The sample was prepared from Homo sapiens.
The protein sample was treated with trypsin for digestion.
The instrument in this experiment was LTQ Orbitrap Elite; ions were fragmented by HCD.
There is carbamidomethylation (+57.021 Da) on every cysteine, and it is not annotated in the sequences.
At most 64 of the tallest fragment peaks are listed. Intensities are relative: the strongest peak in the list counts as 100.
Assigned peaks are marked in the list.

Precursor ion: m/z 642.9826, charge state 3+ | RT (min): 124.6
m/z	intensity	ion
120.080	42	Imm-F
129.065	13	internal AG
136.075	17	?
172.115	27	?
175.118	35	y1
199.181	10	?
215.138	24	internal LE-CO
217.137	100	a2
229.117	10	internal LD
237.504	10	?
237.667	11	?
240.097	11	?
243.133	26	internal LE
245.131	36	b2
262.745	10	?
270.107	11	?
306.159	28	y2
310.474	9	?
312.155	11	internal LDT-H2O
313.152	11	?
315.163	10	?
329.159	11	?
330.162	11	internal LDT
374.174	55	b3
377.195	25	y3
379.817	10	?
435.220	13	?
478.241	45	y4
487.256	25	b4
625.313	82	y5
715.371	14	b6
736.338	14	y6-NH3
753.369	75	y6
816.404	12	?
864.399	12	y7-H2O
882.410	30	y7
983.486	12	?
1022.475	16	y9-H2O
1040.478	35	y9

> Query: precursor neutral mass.
The value is 1925.926 Da, the product of (m/z − 1.00728) and 3.

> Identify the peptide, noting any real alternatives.
MLEILDTAGTEQFTAMR [very strong]

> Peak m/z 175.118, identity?
Ion: y1. m/z: 175.118. Corresponds to the last residue (R), charge 1+.

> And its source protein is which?
Ras-related protein Rap-1A (RAP1A, P62834), residues 52 to 68 (other genes whose proteins hold it: 2).